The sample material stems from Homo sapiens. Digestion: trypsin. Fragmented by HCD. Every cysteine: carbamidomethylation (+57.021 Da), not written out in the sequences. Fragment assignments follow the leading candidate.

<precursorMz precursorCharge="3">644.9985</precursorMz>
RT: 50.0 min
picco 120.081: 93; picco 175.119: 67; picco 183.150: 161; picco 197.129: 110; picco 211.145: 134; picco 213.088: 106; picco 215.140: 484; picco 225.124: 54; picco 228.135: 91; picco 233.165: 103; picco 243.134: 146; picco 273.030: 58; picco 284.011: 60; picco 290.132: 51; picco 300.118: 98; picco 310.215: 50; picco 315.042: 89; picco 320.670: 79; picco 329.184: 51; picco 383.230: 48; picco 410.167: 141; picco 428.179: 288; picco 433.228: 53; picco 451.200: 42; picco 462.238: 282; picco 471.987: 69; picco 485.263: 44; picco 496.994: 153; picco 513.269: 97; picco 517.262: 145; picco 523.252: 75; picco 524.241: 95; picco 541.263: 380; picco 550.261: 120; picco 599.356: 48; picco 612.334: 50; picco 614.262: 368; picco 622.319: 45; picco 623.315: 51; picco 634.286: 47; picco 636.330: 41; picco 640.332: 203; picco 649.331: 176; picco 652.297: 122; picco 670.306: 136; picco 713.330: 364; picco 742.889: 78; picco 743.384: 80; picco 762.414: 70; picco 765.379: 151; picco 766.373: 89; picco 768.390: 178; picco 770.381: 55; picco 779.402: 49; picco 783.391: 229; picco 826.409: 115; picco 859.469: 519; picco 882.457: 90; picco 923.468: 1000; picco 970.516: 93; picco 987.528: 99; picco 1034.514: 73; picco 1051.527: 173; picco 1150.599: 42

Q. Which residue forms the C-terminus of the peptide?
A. R = arginine.

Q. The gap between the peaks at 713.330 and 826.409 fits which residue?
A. Observed 113.079, residue mass 113.084, matched to leucine or isoleucine (L/I).

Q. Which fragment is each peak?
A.
175.12 → y1
451.20 → y3
614.26 → y4
713.33 → y5
826.41 → y6
923.47 → y7
462.24 → y7^2+
1051.53 → y8
1150.60 → y9
243.13 → b2
670.31 → b6
783.39 → b7
882.46 → b8
550.26 → y4-CH4SO
649.33 → y5-CH4SO
762.41 → y6-CH4SO
859.47 → y7-CH4SO
987.53 → y8-CH4SO
517.26 → y8-H2O^2+
225.12 → b2-H2O
524.24 → b5-H2O
652.30 → b6-H2O
765.38 → b7-H2O
215.14 → a2
183.15 → int(LP-CO)
211.15 → int(LP)
213.09 → int(PD)
228.14 → int(VQ)
300.12 → int(PDS)
310.22 → int(PLV)
329.18 → int(SQL)
428.18 → int(PDSQ)
541.26 → int(PDSQL)
640.33 → int(PDSQLV)

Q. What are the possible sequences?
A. ELPDSQLVQPLVYM(ox)ER (99%)

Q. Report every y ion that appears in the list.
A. y1, y3, y4, y5, y6, y7, y8 and y9.

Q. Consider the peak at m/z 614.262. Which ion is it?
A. Peak m/z 614.262 -> y4: the last 4 residues (YMER), charge 1+.

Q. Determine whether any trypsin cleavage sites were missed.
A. Zero.